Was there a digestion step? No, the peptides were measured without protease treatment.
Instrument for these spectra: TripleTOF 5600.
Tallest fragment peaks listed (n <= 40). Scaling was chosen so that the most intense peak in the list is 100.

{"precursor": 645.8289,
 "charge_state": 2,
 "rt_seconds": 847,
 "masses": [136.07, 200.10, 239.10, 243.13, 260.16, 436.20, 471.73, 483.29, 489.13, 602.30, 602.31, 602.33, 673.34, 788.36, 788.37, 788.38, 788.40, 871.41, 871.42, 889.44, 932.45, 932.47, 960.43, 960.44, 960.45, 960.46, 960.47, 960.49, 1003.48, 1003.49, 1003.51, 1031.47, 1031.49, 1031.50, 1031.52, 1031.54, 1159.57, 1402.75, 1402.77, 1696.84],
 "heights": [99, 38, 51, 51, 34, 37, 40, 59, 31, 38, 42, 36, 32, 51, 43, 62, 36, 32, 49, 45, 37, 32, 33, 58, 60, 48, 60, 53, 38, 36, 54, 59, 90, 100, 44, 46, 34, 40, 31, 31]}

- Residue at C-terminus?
  L/I, that is, leucine or isoleucine.

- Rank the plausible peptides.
  * RSWTAADTAAQI - confident, 99%

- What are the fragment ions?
  y_2 260.16; b_5 602.30; b_6 673.34; b_7 788.37; b_8 889.44; b_9 960.45; b_10 1031.49; b_11 1159.57; y_2-NH3 243.13; b_8-H2O 871.41; b_8-H2O^2 436.20; b_9-H2O^2 471.73; a_9 932.47; a_10 1003.49

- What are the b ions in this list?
  b5, b6, b7, b8, b9, b10 and b11.

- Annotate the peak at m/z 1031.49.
  The ion b_10 gives the peak at m/z 1031.49; it corresponds to the first 10 residues (RSWTAADTAA), charge 1+.

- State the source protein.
  HLA class I histocompatibility antigen, B alpha chain (HLA-B, P01889), residues 155 to 166; it is shared, with other genes numbering 2.